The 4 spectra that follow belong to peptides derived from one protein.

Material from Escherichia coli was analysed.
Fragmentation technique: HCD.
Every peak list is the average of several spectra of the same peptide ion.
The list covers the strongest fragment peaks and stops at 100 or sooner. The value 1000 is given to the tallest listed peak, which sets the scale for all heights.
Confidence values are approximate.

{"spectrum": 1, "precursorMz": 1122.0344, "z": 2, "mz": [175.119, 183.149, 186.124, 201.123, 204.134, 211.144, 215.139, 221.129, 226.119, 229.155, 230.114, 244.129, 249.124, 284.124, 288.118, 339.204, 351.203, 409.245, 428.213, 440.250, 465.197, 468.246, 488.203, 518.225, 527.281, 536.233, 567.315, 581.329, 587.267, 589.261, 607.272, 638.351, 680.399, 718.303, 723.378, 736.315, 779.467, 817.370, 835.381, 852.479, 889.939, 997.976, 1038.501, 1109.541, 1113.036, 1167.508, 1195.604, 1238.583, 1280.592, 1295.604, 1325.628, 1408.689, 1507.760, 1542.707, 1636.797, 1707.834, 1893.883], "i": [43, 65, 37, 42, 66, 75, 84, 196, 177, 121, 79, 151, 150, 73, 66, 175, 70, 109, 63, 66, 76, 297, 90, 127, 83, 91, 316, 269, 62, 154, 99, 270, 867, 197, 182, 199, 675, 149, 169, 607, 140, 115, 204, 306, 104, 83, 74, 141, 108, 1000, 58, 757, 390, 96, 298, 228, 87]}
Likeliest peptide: TFTDAAEVIGEAWESREFGK, secure
Peak annotations:
1295.604 y11
1408.689 y12
1507.760 y13
1109.541 y9
1636.797 y14
1707.834 y15
1038.501 y8
736.315 b7
718.303 b7-H2O
221.129 a2
723.378 y6
835.381 b8
589.261 b6-H2O
249.124 b2
817.370 b8-H2O
1238.583 y10
889.939 y16++
518.225 b5-H2O
997.976 y18++
1113.036 precursor-H2O++
607.272 b6
536.233 b5
1893.883 y17
465.197 b4
351.203 y3
204.134 y2
288.118 int(TDA)
186.124 y2-H2O

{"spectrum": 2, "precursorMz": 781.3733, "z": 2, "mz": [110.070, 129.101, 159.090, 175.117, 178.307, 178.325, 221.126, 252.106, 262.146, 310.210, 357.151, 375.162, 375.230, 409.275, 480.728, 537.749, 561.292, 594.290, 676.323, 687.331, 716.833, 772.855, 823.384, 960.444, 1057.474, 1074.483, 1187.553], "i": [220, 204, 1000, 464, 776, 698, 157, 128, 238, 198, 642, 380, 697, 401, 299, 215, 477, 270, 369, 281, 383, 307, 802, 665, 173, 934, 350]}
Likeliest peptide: STWLNHFDADSLR, secure
Peak annotations:
159.090 imm W
1074.483 y9
823.384 y7
375.230 y3
960.444 y8
357.151 b3-H2O
561.292 y5
175.117 y1
375.162 b3
676.323 y6
1187.553 y10
772.855 precursor-NH3++
480.728 y8++
687.331 y11++
594.290 y10++
110.070 imm H
537.749 y9++
1057.474 y9-NH3
252.106 int(NH)

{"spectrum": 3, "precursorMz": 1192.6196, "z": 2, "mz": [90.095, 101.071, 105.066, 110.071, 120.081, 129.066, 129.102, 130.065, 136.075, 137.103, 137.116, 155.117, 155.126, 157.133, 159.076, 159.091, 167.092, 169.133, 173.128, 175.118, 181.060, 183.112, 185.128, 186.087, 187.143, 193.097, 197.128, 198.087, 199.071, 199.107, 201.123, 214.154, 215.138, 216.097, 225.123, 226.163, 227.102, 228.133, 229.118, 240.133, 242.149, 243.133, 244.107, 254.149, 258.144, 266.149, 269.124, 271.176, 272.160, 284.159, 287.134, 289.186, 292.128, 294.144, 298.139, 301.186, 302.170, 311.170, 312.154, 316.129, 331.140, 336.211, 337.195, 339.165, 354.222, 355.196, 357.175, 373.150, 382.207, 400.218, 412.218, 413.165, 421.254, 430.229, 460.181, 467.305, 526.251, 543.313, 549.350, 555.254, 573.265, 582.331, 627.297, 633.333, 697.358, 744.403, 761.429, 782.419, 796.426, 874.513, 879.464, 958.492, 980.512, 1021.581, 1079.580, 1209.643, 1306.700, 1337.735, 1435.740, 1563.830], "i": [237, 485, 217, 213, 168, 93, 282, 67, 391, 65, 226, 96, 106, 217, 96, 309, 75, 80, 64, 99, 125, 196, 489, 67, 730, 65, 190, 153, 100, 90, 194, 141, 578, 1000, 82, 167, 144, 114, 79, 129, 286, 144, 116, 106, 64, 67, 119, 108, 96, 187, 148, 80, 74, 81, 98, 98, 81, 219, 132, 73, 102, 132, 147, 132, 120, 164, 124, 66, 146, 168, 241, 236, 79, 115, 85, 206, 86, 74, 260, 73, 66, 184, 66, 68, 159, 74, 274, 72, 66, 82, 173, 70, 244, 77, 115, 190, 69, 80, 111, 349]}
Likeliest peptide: TISQLYDPEKGMFLPDRFVK, secure
Peak annotations:
187.143 a2
215.138 b2
101.071 imm Q
136.075 imm Y
1563.830 y13
129.102 y1-H2O
761.429 y6
549.350 y4
412.218 b4-H2O
197.128 b2-H2O
1209.643 y10
284.159 b3-H2O
120.081 imm F
355.196 int(PEK)
430.229 b4
874.513 y7
302.170 b3
1337.735 y11
1021.581 y8
543.313 b5
744.403 y6-NH3
782.419 y13++

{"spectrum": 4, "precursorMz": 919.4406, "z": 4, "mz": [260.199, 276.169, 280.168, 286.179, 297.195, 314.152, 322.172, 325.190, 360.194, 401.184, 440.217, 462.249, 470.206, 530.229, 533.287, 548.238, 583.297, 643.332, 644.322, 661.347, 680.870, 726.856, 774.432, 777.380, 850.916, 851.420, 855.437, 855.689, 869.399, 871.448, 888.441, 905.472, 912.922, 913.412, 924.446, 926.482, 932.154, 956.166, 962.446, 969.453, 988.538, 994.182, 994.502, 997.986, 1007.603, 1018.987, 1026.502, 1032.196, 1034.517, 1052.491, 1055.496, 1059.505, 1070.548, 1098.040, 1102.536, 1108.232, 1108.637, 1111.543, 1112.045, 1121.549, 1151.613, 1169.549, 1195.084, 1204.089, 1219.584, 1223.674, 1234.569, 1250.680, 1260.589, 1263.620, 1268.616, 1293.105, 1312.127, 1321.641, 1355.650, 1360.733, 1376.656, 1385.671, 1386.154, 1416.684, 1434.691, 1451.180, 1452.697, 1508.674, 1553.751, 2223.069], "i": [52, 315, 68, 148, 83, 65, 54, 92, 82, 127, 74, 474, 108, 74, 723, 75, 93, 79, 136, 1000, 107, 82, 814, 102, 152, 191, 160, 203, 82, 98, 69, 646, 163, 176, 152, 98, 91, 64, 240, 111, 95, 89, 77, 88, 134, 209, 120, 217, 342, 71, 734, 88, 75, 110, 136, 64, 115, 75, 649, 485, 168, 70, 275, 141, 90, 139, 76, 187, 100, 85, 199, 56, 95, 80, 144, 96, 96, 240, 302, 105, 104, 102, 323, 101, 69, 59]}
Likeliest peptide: SVVSGATPVMRDSEHFFFDLPSFSEMLQAWTR, secure
Peak annotations:
661.347 y5
774.432 y6
1055.496 b19++
533.287 y4
1112.045 b20++
905.472 y7
1121.549 y9
462.249 y3
1034.517 y8
1452.697 y12
276.169 y2
1195.084 b22-H2O++
1268.616 y10
851.420 b16++ iso1
850.916 b16++
924.446 b17++
286.179 b3
1355.650 y11
1204.089 b22++
644.322 b13++
1416.684 b14
1434.691 y12-H2O
777.380 b15++
1451.180 b26++
1376.656 b25-H2O++
1312.127 b24-H2O++
997.986 b18++
726.856 y12++
643.332 y5-H2O
548.238 int(PSFSE)
888.441 y7-NH3
1553.751 b15
2223.069 b20
322.172 y5-H2O++

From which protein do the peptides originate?
Methionine--tRNA ligase (metG, P00959).

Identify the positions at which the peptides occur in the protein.
TISQLYDPEKGMFLPDRFVK (124-143), SVVSGATPVMRDSEHFFFDLPSFSEMLQAWTR (176-207), STWLNHFDADSLR (345-357), TFTDAAEVIGEAWESREFGK (421-440).

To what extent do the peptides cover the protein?
The protein has 677 residues and they cover 85 of them (13%).